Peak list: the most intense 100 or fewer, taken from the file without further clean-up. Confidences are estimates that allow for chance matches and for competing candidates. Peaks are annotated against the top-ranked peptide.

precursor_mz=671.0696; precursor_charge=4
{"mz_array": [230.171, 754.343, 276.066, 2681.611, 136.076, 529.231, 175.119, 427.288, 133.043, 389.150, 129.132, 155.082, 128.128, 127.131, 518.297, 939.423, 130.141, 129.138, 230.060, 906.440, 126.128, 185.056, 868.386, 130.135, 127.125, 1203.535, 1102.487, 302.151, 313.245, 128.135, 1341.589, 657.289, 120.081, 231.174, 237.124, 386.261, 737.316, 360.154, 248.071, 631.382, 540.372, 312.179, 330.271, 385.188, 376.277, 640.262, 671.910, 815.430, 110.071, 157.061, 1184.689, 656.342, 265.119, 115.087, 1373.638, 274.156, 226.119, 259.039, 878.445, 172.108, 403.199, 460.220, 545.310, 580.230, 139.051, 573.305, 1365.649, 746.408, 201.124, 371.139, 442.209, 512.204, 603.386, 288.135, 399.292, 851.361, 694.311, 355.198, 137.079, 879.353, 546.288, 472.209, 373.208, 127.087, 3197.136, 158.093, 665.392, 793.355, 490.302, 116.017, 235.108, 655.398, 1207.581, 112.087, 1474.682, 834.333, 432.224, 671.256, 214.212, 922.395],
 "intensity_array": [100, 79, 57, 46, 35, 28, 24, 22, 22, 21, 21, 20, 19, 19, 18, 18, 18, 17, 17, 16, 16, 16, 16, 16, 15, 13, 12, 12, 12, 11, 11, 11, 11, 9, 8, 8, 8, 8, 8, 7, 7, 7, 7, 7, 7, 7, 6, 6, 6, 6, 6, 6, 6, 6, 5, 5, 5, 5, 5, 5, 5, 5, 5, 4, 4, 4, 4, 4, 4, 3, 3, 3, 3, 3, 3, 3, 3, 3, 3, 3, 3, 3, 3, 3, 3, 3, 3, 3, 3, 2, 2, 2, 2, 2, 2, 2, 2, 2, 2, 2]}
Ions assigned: 175.119 = y1 +R, 312.179 = y2 +H, 472.209 = y3 +C(cam), 529.231 = y4 +G, 265.119 = y4^2, 657.289 = y5 +Q, 754.343 = y6 +P, 868.386 = y7 +N, 939.423 = y8 +A, 1102.487 = y9 +Y, 1203.535 = y10 +T, 1373.638 = y12 +GL, 1474.682 = y13 +T, 276.066 = b2 +C(cam)D, 389.150 = b3 +L, 906.440 = b5 +C(cam)K(tmt), 1207.581 = b8 +PGF, 1365.649 = b10 +TG, 158.093 = y1-17, 512.204 = y4-17, 640.262 = y5-17, 737.316 = y6-17, 851.361 = y7-17, 922.395 = y8-17, 371.139 = b3-18, 133.043 = a1, 248.071 = a2, 878.445 = a5, 127.087 = int PG-28, 155.082 = int PG, 226.119 = int PQ, 235.108 = int YA, 302.151 = int PGF, 373.208 = int TGLT, 403.199 = int PGFT, 460.220 = int PGFTG, 490.302 = int C(cam)K(tmt)-28, 518.297 = int C(cam)K(tmt), 573.305 = int PGFTGL, 580.230 = int PQGC(cam)H, 631.382 = int LC(cam)K(tmt), 746.408 = int DLC(cam)K(tmt), 110.071 = H immonium, 112.087 = R-17 immonium, 120.081 = F immonium, 136.076 = Y immonium, 230.171 = cleaved tag, 126.128 = reporter, 127.125 = reporter, 127.131 = reporter, 128.128 = reporter, 128.135 = reporter, 129.132 = reporter, 129.138 = reporter, 130.135 = reporter, 130.141 = reporter, 137.079 = Y immonium M+1, 231.174 = cleaved tag M+1
Proposed peptides:
1. C(cam)DLC(cam)K(tmt)PGFTGLTYANPQGC(cam)HR (0.99)
Modifications: carbamidomethylation on C1, carbamidomethylation on C4, a TMT 6/10/11-plex tag on K5 and carbamidomethylation on C19
Chemical formula: C111[13C]4H178N33[15N]O34S3
Theoretical neutral mass: 2680.2511 Da
Mass error: -0.7 ppm
Taxon: Homo sapiens
Order not shown by the fragments: C1-D2, C4-K5, P6-F8

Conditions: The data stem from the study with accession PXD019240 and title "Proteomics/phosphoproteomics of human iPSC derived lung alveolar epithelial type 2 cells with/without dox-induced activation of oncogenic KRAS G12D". Taxon: Homo sapiens. Sample conditions: strain: iPSC line with NKX2-1 GFP and SFTPC tdTomato reporters; material: iPSC-derived alveolar epithelial type 2 cells; genotype: doxycycline-inducible KRAS G12D in AAVS1; extract: whole proteome; tmt mix: doxycycline vs vehicle. The proteins were cleaved with trypsin. Data were collected on Q Exactive HF-X. Fragments with a clear isotope pattern were recalculated as singly charged ions.